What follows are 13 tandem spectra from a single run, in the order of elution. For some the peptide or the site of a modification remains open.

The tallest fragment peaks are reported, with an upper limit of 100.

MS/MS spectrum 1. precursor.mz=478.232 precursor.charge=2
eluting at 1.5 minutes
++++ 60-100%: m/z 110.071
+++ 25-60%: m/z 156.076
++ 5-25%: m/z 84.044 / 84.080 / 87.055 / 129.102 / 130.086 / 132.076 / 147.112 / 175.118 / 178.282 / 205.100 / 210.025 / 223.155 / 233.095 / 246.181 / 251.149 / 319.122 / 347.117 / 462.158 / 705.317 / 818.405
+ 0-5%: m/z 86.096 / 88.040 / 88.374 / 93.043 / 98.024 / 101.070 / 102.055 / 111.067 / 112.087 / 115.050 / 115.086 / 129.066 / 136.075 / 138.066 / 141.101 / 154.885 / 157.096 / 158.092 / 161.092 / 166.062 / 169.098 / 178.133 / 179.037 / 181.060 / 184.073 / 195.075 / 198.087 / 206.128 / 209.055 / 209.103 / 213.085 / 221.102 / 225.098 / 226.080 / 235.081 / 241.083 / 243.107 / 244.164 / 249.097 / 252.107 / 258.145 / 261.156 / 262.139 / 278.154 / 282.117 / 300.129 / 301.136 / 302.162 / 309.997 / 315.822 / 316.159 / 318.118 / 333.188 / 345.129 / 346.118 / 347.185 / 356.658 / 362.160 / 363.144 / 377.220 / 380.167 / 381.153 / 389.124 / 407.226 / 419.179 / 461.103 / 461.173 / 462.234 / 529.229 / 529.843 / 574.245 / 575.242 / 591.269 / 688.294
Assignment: HLNEEGTR
Estimated probability: 90%
Fragment assignments: 110.071 imm H, 223.155 a2, 251.149 b2, 175.118 y1, 705.317 y6, 84.044 imm E-H2O, 87.055 imm N, 818.405 y7, 86.096 imm L/I, 102.055 imm E, 462.234 y4, 333.188 y3, 158.092 y1-NH3, 591.269 y5, 112.087 imm R-NH3, 574.245 y5-NH3, 347.185 b3-H2O, 688.294 y6-NH3, 316.159 y3-NH3

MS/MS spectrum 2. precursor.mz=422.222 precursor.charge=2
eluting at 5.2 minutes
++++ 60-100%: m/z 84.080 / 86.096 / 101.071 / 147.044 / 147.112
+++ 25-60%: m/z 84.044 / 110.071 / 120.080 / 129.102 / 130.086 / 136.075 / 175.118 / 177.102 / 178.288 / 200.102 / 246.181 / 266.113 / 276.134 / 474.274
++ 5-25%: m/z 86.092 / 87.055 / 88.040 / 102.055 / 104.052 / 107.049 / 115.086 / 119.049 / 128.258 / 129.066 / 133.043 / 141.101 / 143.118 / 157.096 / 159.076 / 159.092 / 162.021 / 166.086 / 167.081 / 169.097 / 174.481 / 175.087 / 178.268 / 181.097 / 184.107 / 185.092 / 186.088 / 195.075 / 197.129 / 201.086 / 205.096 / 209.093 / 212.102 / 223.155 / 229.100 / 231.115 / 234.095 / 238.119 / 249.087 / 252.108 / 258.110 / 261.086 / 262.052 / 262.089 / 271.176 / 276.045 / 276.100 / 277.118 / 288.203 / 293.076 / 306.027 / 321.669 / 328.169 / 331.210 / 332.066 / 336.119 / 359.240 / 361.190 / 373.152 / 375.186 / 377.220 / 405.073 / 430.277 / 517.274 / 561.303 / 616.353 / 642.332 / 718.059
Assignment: NPASPMVK
Estimated probability: 99%
Fragment assignments: 147.112 y1, 84.080 imm K-NH3, 129.102 y1-H2O, 130.086 y1-NH3, 474.274 y4, 266.113 b3-NH3, 246.181 y2, 87.055 a1, 195.075 b2-NH3, 104.052 imm M, 212.102 b2, 377.220 y3, 561.303 y5, 184.107 a2

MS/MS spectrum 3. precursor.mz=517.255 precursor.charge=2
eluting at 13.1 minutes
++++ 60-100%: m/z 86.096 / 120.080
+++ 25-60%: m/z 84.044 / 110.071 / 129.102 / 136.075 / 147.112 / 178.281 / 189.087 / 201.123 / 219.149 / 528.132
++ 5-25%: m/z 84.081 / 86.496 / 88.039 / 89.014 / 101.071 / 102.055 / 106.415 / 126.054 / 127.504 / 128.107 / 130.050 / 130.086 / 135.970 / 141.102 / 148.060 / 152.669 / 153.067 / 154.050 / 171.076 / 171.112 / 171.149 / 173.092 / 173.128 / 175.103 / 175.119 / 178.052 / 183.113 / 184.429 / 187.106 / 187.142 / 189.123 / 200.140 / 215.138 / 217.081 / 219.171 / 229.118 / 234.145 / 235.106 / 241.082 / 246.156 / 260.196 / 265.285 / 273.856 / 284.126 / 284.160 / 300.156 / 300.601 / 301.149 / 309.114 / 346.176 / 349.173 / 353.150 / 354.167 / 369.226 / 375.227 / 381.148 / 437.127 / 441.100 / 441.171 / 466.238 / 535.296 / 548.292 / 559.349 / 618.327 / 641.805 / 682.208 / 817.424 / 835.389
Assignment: SEEELADIK
Estimated probability: 65%
Alternative assignments: anything else 35%
Fragment assignments: 86.096 imm L/I, 189.087 a2, 84.044 imm E-H2O, 129.102 y1-H2O, 147.112 y1, 217.081 b2, 260.196 y2, 84.081 imm K-NH3, 102.055 imm E, 130.086 y1-NH3, 300.156 int(LAD), 375.227 y3, 817.424 y7, 88.039 imm D, 559.349 y5

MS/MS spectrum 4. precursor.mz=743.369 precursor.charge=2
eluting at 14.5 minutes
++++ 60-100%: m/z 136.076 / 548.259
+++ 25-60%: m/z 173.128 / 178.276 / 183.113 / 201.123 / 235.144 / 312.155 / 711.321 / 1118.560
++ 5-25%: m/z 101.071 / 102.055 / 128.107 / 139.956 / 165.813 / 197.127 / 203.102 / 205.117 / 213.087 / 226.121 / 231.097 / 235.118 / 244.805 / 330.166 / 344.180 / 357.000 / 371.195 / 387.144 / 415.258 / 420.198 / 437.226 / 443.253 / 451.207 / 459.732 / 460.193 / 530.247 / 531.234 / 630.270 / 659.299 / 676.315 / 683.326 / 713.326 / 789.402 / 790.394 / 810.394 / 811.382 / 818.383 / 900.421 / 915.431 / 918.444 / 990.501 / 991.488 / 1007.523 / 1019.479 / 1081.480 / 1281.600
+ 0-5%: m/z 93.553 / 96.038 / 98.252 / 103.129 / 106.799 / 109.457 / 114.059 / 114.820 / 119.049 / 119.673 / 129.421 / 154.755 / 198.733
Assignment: VTEIQPHGGAQYVS
Estimated probability: 99%
Fragment assignments: 136.076 imm Y, 548.259 int(PHGGAQ), 312.155 b3-H2O, 183.113 b2-H2O, 201.123 b2, 1118.560 b11, 173.128 a2, 330.166 b3, 990.501 b10, 420.198 int(QPHG), 915.431 y9, 205.117 y2, 818.383 y8, 102.055 imm E, 344.180 int(TEI), 415.258 a4, 101.071 imm Q, 371.195 int(EIQ), 443.253 b4

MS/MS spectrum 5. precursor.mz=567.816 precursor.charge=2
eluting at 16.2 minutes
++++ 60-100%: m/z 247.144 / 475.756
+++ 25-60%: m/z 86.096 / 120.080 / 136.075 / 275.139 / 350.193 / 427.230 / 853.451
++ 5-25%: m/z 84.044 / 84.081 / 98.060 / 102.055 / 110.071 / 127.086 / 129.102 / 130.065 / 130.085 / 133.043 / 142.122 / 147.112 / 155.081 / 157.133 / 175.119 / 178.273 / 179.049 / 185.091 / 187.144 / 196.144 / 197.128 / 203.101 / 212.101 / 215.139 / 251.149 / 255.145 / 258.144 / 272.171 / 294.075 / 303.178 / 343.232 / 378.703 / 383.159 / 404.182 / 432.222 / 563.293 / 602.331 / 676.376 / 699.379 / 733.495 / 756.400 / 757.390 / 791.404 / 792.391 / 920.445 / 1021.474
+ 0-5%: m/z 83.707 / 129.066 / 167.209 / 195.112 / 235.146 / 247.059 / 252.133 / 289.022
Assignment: ALPPGPGLEQR
Estimated probability: 99%
Fragment assignments: 475.756 y9++, 86.096 imm L/I, 427.230 y8++, 853.451 y8, 350.193 y6++, 756.400 y7, 84.044 imm E-H2O, 699.379 y6, 175.119 y1, 303.178 y2, 102.055 imm E, 157.133 a2, 378.703 y7++, 432.222 y3, 212.101 int(GPG), 602.331 y5, 252.133 int(PPG)

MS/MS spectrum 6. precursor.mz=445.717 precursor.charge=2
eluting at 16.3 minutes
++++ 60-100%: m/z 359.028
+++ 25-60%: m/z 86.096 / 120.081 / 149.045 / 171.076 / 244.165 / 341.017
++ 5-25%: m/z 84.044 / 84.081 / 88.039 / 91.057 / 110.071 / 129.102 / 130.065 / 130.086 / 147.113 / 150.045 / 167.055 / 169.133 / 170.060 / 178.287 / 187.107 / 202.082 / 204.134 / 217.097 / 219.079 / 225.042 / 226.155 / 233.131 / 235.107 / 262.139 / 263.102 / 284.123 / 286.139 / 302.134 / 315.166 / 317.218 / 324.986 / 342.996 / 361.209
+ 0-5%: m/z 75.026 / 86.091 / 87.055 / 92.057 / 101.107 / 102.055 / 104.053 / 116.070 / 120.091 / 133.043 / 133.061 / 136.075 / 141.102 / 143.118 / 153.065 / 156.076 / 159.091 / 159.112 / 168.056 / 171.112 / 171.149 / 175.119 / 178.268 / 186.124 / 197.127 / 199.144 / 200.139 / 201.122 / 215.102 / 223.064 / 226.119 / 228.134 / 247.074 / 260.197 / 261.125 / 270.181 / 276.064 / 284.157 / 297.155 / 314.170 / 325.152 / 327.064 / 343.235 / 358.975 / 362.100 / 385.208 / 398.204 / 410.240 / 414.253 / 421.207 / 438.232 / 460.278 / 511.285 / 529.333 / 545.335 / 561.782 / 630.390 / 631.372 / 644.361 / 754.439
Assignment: DMDVSVPK
Estimated probability: 45%
Alternative assignments: anything else 55%
Fragment assignments: 244.165 y2, 219.079 a2, 147.113 y1, 129.102 y1-H2O, 84.081 imm K-NH3, 130.086 y1-NH3, 88.039 a1, 226.155 y2-H2O, 104.053 imm M, 247.074 b2, 362.100 b3, 101.107 imm K, 314.170 y6-NH3++, 644.361 y6, 343.235 y3, 529.333 y5

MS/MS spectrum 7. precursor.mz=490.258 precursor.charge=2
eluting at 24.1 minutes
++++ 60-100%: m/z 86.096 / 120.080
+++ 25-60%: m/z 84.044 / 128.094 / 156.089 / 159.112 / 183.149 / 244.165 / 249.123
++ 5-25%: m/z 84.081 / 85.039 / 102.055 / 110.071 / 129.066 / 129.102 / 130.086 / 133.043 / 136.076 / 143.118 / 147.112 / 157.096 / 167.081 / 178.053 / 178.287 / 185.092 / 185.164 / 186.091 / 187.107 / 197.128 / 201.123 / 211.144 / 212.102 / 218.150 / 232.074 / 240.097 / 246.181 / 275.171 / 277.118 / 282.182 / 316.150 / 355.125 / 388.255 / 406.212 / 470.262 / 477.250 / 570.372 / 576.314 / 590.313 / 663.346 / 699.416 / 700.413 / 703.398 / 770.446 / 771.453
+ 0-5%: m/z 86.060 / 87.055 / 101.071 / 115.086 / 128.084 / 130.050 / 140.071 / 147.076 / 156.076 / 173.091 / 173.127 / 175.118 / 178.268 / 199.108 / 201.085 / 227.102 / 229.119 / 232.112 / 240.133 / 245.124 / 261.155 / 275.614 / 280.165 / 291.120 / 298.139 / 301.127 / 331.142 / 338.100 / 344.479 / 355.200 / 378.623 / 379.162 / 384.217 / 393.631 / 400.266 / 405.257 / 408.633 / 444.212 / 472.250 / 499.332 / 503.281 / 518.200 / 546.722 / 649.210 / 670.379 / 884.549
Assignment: FEISDIGAK
Estimated probability: 99%
Fragment assignments: 120.080 imm F, 86.096 imm L/I, 249.123 a2, 84.044 imm E-H2O, 147.112 y1, 129.102 y1-H2O, 275.171 y3, 84.081 imm K-NH3, 102.055 imm E, 388.255 y4, 277.118 b2, 130.086 y1-NH3, 590.313 y6, 703.398 y7, 201.123 y2-NH3, 316.150 int(ISD), 218.150 y2, 503.281 y5, 298.139 int(ISD-H2O)

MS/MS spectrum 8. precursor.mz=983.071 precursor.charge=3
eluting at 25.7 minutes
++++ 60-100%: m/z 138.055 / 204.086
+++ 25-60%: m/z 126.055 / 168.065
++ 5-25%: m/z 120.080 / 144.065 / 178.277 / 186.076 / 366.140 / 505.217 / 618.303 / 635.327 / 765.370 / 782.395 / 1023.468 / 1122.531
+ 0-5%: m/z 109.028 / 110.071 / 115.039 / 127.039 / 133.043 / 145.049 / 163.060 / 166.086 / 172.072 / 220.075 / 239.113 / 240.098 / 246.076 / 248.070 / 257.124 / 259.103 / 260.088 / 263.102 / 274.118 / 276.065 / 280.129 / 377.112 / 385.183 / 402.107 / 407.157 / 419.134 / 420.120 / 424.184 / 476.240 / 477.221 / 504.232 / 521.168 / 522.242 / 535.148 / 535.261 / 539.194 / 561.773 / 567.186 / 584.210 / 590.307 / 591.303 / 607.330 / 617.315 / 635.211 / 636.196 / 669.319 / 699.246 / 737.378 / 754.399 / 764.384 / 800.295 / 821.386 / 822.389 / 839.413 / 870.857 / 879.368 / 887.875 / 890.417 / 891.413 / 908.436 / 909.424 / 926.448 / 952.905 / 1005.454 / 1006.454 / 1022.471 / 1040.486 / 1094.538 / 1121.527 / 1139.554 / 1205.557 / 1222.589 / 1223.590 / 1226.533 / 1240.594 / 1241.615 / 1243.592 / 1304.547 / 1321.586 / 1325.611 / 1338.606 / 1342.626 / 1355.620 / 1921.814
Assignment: C[Carbamidomethyl]SGSEDYRSRFSSEC[Carbamidomethyl]FMDLVC[Carbamidomethyl]PEK as its M+1 isotope
Estimated probability: 30%
Alternative assignments: anything else 70%
Fragment assignments: 120.080 imm F, 248.070 b2, 133.043 a1, 636.196 b6, 521.168 b5, 952.905 y15++, 1321.586 y21++, 220.075 a2

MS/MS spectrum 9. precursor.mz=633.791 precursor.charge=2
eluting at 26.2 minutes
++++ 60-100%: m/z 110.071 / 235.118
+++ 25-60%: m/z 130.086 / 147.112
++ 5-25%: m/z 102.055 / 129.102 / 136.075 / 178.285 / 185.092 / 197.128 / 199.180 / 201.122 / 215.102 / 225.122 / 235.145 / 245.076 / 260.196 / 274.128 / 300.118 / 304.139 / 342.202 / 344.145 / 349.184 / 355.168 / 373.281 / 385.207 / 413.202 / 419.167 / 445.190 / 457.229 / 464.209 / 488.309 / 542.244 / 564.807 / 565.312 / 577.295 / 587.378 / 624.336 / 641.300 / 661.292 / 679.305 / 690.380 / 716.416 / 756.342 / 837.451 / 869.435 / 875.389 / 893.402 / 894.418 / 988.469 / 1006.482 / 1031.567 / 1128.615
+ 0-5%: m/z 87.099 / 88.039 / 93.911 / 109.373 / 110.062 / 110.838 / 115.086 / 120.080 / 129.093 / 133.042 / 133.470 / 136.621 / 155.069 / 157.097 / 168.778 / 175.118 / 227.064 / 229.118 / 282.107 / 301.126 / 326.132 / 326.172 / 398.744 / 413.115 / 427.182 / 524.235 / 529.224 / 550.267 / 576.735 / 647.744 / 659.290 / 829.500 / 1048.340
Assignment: C[Carbamidomethyl]PDGFLLDSSR
Estimated probability: 85%
Alternative assignments: anything else 15%
Fragment assignments: 577.295 y5, 690.380 y6, 349.184 y3, 464.209 y4, 837.451 y7, 120.080 imm F, 175.118 y1, 133.042 a1, 88.039 imm D

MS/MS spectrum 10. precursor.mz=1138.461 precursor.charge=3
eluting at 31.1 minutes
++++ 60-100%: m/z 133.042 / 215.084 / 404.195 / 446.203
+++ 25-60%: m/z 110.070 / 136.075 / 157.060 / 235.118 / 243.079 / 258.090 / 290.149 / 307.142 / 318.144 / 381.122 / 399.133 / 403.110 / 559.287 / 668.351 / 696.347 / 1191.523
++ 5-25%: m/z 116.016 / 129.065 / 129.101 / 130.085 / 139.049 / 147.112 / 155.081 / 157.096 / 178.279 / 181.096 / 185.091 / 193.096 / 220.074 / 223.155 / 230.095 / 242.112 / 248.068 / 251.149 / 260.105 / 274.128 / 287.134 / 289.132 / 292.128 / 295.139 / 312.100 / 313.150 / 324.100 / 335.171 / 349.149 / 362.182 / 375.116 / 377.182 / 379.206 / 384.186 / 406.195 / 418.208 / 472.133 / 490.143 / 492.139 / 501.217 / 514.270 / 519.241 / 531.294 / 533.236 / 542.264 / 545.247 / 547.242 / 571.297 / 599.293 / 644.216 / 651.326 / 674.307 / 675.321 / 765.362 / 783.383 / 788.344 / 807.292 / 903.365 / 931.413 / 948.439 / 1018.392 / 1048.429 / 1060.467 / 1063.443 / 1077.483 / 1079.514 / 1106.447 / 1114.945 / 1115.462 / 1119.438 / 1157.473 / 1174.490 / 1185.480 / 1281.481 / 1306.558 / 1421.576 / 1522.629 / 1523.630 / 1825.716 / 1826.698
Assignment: C[Pyro-carbamidomethyl]VC[Carbamidomethyl]SPGYQLHPSQAYC[Carbamidomethyl]TDDNEC[Carbamidomethyl]LRDPC[Carbamidomethyl]K
Estimated probability: 75%
Alternative assignments: anything else 25%
Fragment assignments: 404.195 y3, 133.042 imm C(cam), 446.203 int(PGYQ), 215.084 a2, 696.347 int(PGYQLH), 403.110 b3, 307.142 y2, 136.075 imm Y, 1191.523 y9, 110.070 imm H, 243.079 b2, 559.287 int(PGYQL), 318.144 int(PGY), 948.439 y7, 675.321 y5, 384.186 int(PSQA), 1306.558 y10, 644.216 b6, 379.206 int(QLH), 313.150 int(PSQ), 490.143 b4, 295.139 int(PSQ-H2O), 1077.483 y8, 242.112 int(SPG), 1185.480 b10, 472.133 b4-H2O, 349.149 int(GYQ), 1048.429 b9, 1523.630 y12 isotope, 1421.576 y11, 129.101 y1-H2O, 375.116 a3, 492.139 int(C[Carbamidomethyl]TDD), 130.085 y1-NH3, 147.112 y1, 116.016 a1, 1114.945 y18++, 1174.490 y9-NH3, 501.217 y4-H2O, 1522.629 y12, 1060.467 y8-NH3, 545.247 int(C[Carbamidomethyl]LRD), 1106.447 y18-NH3++, 289.132 y2-H2O, 287.134 int(SQA), 931.413 y7-NH3, 807.292 b7

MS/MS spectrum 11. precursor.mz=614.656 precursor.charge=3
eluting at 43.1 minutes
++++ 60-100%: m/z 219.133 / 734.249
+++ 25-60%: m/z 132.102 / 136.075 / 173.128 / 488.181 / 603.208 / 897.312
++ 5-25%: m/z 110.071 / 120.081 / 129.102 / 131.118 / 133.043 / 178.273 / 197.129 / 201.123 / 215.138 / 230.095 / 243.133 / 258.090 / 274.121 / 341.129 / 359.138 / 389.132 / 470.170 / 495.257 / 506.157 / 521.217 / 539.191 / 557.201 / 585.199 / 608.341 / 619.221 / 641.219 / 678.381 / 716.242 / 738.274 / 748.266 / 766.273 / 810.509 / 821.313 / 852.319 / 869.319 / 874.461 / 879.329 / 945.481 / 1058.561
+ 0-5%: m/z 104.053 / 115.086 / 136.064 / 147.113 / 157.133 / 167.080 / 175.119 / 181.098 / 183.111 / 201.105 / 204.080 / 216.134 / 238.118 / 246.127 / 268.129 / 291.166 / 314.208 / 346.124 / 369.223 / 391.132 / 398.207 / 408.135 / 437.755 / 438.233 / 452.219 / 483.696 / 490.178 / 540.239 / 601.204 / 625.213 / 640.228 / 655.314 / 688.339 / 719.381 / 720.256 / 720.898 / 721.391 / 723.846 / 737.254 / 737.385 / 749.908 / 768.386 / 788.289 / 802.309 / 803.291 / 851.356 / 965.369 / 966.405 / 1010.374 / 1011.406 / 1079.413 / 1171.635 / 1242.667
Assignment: IC[Carbamidomethyl]AGPTALLAHEIGFGSK
Estimated probability: 90%
Fragment assignments: 945.481 y9, 1058.561 y10, 120.081 imm F, 274.121 b2, 133.043 imm C(cam), 608.341 y6, 495.257 y5, 110.071 imm H, 129.102 y1-H2O, 737.385 y7, 147.113 y1, 246.127 a2, 1171.635 y11, 720.898 y14++, 1242.667 y12, 438.233 y4, 719.381 y7-H2O, 216.134 y2-H2O, 291.166 y3

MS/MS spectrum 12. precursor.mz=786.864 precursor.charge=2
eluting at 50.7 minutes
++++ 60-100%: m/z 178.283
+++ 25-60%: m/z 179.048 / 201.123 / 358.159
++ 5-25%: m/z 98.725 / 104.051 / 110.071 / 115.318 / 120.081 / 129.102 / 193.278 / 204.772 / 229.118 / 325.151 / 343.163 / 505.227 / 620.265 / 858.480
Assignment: DIEFIYTAPSSAVC[Carbamidomethyl]
Estimated probability: 90%
Fragment assignments: 179.048 y1, 201.123 a2, 358.159 b3, 505.227 b4, 229.118 b2, 620.265 y6, 120.081 imm F

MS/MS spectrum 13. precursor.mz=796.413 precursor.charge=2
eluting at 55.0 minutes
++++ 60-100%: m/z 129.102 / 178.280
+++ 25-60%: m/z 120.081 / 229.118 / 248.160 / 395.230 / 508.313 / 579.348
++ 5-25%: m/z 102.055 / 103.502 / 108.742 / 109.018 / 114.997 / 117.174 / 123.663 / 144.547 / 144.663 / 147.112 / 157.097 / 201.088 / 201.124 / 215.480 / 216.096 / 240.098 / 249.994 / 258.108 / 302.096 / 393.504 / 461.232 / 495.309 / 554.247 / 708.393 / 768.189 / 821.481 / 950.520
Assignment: GVLDEQELEALFTK
Estimated probability: 99%
Fragment assignments: 129.102 a2, 395.230 y3, 248.160 y2, 508.313 y4, 579.348 y5, 120.081 imm F, 229.118 int(LD), 950.520 y8, 157.097 b2, 201.124 int(LD-CO), 708.393 y6, 258.108 int(EQ), 821.481 y7, 240.098 int(EQ-H2O), 201.088 int(EA), 102.055 imm E, 147.112 y1

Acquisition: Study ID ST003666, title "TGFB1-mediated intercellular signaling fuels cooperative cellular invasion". The sample derives from Homo sapiens. The sample: material: conditioned medium; strain: follower subpopulation. enzyme=trypsin. Measured on Thermo Orbitrap Fusion Lumos Tribrid (HCD).